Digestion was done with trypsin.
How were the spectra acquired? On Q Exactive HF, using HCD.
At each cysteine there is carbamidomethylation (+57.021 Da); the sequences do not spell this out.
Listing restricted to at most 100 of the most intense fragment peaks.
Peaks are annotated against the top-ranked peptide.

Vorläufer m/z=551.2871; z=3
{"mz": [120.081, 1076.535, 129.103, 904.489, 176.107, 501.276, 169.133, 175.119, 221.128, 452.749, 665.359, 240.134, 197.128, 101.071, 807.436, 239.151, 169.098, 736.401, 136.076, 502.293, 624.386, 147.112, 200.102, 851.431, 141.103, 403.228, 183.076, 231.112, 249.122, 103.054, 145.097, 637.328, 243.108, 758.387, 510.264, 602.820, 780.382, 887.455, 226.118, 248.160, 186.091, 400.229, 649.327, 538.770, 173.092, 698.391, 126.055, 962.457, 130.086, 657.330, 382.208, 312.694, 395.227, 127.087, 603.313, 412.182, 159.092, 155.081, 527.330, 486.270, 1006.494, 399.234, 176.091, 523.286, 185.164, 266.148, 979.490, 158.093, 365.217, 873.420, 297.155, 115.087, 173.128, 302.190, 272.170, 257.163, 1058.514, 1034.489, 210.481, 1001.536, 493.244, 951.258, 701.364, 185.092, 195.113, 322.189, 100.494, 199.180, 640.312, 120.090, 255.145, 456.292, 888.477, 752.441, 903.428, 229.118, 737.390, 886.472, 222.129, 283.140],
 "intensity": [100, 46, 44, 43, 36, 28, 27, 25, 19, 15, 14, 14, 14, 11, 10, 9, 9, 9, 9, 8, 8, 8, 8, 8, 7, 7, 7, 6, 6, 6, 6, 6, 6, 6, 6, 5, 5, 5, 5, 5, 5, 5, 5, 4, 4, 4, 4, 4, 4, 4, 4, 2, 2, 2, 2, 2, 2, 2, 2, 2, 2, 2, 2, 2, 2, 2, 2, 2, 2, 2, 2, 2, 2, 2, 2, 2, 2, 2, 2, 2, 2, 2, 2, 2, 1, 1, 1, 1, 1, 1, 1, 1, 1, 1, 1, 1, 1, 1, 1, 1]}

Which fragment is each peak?
y1 +R: 175.119
y3 +ID: 403.228
y4 +V: 502.293
y5 +Y: 665.359
y6 +D: 780.382
y7 +A: 851.431
y8 +Q: 979.490
y9 +P: 1076.535
y9^2: 538.770
y10^2 +K: 602.820
b2 +FT: 249.122
y1-NH3: 158.093
y8-NH3: 962.457
y9-H2O: 1058.514
b2-H2O: 231.112
a2: 221.128
internal-PQA: 297.155
internal-PQAD: 412.182
imm Q: 101.071
imm F: 120.081
imm Y: 136.076

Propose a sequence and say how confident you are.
{"FTAQKPQADYVIDR": 0.99}

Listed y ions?
y1, y3, y4, y5, y6, y7, y8, y9 and y10.

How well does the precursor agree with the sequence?
The m/z should be 551.2861 in theory, so the error is +1.8 ppm.